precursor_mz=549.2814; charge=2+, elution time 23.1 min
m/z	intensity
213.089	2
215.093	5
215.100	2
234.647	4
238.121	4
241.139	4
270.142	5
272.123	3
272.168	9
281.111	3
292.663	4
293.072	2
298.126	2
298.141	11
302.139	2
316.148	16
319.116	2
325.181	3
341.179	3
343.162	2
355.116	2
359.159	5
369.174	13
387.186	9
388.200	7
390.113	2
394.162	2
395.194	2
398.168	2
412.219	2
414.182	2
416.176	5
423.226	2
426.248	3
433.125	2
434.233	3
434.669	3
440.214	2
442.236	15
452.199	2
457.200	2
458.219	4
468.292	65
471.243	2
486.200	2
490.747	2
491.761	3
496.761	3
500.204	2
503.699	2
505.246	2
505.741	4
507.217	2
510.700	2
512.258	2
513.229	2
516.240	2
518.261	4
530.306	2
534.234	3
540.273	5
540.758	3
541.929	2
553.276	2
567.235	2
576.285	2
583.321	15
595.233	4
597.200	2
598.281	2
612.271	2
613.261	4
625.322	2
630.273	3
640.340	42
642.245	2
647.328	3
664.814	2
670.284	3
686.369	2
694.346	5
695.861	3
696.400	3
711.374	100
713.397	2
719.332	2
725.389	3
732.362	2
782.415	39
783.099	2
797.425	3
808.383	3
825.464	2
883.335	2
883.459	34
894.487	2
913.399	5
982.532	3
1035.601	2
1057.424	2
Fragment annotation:
y2: 272.168
y4: 468.292
y5: 583.321
y6: 640.340
y7: 711.374
y8: 782.415
y9: 883.459
y9^2: 442.236
y10: 982.532
y10^2: 491.761
b2: 215.100
b3: 316.148
b4: 387.186
b5: 458.219
b7: 630.273
y7-NH3: 694.346
b3-H2O: 298.141
b4-H2O: 369.174
b5-H2O: 440.214
b7-H2O: 612.271
b9-H2O: 808.383
precursor-H2O^2: 540.273
Rank 1: DVTAAGDPVPR, probability 0.99
Modifications: none
Formula: C46H76N14O17
Calculated mass: 1096.5513 Da
Cleavages seen: 8 of 10
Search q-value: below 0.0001
Observed mass: 1096.548 Da
Order taken from the database: P8-V9, P10-R11

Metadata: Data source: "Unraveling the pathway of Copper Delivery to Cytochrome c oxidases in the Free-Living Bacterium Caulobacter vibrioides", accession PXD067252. Taxonomy: Caulobacter vibrioides NA1000. Experimental condition: strain: NA1000; material: whole cells. Digested with trypsin. Data acquired on timsTOF Pro.